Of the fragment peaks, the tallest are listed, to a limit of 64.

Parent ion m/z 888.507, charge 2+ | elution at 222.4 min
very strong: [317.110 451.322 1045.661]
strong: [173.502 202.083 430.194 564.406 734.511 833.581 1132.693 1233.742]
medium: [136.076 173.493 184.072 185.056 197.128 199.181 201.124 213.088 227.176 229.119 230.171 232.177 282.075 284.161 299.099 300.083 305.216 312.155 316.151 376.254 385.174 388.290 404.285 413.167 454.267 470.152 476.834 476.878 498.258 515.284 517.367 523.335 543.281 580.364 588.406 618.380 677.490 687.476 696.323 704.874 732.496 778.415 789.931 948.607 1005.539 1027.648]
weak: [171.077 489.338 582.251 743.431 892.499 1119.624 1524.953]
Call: NSDLLTSPDVGLLK[TMTpro] (prob. 0.99)
Mods: a TMTpro tag on K14 | Chemical formula: C72[13C]7H135N17[15N]2O26 | Theoretical neutral mass: 1775.0001 Da | Intensity explained: 69% | Cleavages seen: 12 of 13 | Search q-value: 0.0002 | Protein: Transcription factor Jun (Jun, P05627) | Location: 57-70 | Protein's organism: Mus musculus | Order not shown by the fragments: N1-S2
Peak annotations: 1045.661 -> y7; 451.322 -> y1; 317.110 -> b3; 564.406 -> y2; 734.511 -> y4; 202.083 -> b2; 1132.693 -> y8; 1233.742 -> y9; 430.194 -> b4; 833.581 -> y5; 305.216 -> cleaved tag; 299.099 -> b3-H2O; 677.490 -> y3; 213.088 -> internal PD; 316.151 -> internal SDL; 948.607 -> y6; 515.284 -> a5; 413.167 -> b4-NH3; 312.155 -> internal PDV; 185.056 -> b2-NH3; 229.119 -> internal DL; 300.083 -> b3-NH3; 227.176 -> internal LL; 1027.648 -> y7-H2O; 184.072 -> b2-H2O; 523.335 -> y7^2+; 199.181 -> internal LL-CO; 201.124 -> internal DL-CO; 543.281 -> b5

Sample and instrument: Taxonomy: Mus musculus. The protein sample was treated with trypsin for digestion. Which instrument and fragmentation? Orbitrap Fusion and HCD.